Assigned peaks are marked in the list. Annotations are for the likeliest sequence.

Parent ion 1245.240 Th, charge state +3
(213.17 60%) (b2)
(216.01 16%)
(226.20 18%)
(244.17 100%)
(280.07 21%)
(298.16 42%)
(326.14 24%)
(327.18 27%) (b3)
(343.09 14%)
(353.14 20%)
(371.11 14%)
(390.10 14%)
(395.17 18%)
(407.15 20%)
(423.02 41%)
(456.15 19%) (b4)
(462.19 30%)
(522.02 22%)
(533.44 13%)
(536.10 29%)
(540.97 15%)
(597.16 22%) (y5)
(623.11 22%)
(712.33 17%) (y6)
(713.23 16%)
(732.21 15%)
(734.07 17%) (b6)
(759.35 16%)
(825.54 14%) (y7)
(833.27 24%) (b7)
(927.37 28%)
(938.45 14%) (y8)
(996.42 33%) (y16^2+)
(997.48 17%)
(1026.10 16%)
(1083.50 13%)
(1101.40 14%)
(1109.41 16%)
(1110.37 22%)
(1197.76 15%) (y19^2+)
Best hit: IVNEYDVDYQTC(cam)LEDC(cam)M(ox)ELFELLIDHEAIK
Est. probability: 0.90
Molecular formula: C163H249N37O57S3
Theoretical neutral mass: 3732.6885 Da
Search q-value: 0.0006
From protein: Uncharacterized protein YxbA (yxbA, P46325)
Taxon: Bacillus subtilis
Measured neutral mass: 3732.698 Da

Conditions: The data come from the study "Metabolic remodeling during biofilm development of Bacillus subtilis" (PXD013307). The sample was prepared from Bacillus subtilis subsp. subtilis NCIB 3610 = ATCC 6051 = DSM 10. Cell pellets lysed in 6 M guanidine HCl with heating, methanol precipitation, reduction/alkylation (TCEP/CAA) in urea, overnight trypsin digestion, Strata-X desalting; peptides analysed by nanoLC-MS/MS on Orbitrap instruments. Sample details: strain: NCIB 3610; material: pellicle biofilm cells; time: 28 h. Proteolysis was carried out with trypsin. Method used for fragmentation: HCD. Expect fragment mass errors of up to 0.5 m/z.